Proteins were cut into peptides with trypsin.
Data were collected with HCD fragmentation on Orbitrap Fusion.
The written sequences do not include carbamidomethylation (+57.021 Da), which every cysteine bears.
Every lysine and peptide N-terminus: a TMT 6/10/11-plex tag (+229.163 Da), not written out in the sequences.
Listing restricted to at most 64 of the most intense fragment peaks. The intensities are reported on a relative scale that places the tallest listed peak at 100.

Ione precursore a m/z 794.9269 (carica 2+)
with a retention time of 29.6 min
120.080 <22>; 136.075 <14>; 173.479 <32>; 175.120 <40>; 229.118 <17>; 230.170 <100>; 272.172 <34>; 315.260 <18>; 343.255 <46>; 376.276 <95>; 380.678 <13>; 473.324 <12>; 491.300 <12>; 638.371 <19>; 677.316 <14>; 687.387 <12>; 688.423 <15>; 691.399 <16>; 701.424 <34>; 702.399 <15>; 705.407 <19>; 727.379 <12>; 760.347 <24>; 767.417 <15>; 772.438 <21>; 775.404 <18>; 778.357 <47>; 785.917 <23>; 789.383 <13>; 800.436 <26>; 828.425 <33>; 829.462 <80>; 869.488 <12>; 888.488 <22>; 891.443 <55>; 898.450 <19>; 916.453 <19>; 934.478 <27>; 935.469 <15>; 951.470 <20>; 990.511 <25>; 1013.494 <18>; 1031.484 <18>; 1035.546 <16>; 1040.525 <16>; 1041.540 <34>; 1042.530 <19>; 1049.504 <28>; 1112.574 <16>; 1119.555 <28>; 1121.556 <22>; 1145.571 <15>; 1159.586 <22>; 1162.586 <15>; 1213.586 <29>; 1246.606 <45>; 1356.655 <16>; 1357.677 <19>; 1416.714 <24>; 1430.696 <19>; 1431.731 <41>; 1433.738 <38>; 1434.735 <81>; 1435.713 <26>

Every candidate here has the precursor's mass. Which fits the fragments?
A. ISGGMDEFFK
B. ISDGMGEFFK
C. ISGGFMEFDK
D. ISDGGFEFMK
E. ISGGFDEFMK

C fits best.

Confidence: 99%
Labelled peaks:
| m/z | ion |
|---|---|
| 230.170 | whole tag |
| 376.276 | y_1 |
| 343.255 | b_1 |
| 1246.606 | y_9 |
| 1213.586 | b_9 |
| 785.917 | p-H2O++ |
| 120.080 | F immonium |
| 1159.586 | y_8 |
| 951.470 | b_7 |
| 898.450 | y_5 |
| 638.371 | y_3 |
| 315.260 | a_1 |
| 691.399 | b_5 |
| 767.417 | y_4 |
| 491.300 | y_2 |